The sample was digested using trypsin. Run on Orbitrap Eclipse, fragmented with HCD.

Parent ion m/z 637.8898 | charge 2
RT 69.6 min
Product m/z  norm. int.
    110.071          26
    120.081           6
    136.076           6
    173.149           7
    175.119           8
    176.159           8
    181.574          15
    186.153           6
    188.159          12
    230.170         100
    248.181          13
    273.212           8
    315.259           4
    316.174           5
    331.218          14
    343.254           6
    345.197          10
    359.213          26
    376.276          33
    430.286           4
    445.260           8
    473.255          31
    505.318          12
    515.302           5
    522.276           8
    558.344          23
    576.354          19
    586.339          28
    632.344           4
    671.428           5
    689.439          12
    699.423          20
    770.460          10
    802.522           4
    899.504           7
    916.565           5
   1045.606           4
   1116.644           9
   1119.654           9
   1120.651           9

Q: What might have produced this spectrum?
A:
* (+229.16)-ENLLAEK(+229.16): 0.99

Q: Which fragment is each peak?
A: 230.17 whole tag; 331.22 a1; 359.21 b1; 376.28 y1; 445.26 a2; 473.26 b2; 505.32 y2; 558.34 a3; 576.35 y3; 586.34 b3; 671.43 y4-H2O; 689.44 y4; 699.42 b4; 770.46 b5; 802.52 y5; 899.50 b6; 916.57 y6

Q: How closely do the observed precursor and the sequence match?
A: +0.2 ppm, based on a calculated m/z of 637.8896.